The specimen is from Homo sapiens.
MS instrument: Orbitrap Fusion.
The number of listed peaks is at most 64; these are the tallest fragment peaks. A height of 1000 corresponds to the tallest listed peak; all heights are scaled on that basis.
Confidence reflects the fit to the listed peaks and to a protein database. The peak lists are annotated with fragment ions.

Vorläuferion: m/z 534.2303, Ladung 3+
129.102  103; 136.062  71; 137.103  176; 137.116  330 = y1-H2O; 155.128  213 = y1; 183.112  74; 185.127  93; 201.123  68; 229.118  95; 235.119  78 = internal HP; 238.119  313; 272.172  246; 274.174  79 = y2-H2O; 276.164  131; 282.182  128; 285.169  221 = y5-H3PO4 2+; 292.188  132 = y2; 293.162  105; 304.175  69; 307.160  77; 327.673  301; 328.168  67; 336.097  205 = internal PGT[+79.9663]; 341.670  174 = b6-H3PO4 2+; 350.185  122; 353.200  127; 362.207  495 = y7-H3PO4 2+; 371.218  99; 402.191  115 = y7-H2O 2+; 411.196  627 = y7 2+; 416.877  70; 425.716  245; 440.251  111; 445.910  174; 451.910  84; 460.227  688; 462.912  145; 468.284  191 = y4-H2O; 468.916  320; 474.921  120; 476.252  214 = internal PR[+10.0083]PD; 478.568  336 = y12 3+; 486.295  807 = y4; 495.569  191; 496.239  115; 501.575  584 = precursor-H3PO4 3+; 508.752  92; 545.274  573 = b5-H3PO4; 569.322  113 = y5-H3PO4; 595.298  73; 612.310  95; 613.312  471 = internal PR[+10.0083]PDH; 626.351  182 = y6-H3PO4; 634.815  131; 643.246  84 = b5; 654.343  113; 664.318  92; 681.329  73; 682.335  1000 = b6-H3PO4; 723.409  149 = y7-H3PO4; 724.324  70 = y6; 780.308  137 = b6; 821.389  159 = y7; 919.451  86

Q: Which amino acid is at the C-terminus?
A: K (lysine).

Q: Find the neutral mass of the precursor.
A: 1599.669 Da; that is (m/z − 1.00728) times 3.

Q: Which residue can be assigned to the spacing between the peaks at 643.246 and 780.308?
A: The two peaks differ by 137.062; this matches histidine (H), residue mass 137.059.

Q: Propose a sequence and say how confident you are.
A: S[+79.9663]PR[+10.0083]PDHPGT[+79.9663]PPHK[+8.0142], secure, 99%